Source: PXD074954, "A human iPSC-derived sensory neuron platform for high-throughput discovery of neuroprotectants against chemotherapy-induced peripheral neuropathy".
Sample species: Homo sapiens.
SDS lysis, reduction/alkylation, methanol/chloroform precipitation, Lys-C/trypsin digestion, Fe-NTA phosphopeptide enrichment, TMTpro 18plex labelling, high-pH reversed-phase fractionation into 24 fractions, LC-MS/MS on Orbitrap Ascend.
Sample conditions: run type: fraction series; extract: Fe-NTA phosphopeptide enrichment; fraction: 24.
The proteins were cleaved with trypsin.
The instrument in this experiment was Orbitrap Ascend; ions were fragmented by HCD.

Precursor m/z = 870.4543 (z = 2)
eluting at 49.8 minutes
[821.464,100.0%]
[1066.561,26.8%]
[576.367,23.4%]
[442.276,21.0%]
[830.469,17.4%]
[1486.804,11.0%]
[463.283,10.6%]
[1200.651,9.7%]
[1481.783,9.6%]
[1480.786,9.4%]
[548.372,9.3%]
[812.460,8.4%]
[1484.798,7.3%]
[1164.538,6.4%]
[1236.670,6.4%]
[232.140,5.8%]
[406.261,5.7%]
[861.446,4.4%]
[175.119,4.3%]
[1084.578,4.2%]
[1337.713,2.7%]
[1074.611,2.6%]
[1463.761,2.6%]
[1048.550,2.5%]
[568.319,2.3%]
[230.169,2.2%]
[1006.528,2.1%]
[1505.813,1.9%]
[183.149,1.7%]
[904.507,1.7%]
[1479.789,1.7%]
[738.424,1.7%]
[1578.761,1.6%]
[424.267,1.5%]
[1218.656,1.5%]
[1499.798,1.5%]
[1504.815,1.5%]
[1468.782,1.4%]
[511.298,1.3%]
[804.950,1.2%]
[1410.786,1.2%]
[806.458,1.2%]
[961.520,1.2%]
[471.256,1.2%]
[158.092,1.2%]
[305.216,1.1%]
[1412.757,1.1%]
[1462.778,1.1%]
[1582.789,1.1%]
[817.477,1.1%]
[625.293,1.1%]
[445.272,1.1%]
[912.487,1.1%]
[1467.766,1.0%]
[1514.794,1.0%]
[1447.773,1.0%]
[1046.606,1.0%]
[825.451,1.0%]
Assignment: (+304.21)-TGIPGSSGLGS(+79.97)PLGR (high, 99%)
Modified residues: a TMTpro tag on the N-terminus and phosphorylation on S11
Theoretical neutral mass: 1738.8940 Da
Precursor error: +0.1 ppm
Matched intensity: 71%
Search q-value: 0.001
From protein: Bridge-like lipid transfer protein family member 1 (BLTP1, Q2LD37)
Peaks accounted for:
* 175.12 = y1
* 232.14 = y2
* 442.28 = y4
* 1164.54 = y12
* 406.26 = b1
* 463.28 = b2
* 576.37 = b3
* 817.48 = b6
* 904.51 = b7
* 961.52 = b8
* 1074.61 = b9
* 158.09 = y1-NH3
* 424.27 = y4-H2O
* 511.30 = y5-H3PO4
* 568.32 = y6-H3PO4
* 738.42 = y8-H3PO4
* 825.45 = y9-H3PO4
* 912.49 = y10-H3PO4
* 1066.56 = y12-H3PO4
* 1236.67 = y14-H3PO4
* 445.27 = b2-H2O
* 1200.65 = b11-H3PO4
* 1410.79 = b13-H3PO4
* 548.37 = a3
* 821.46 = precursor-H3PO4 2+
* 861.45 = precursor-H2O 2+
* 305.22 = tag ion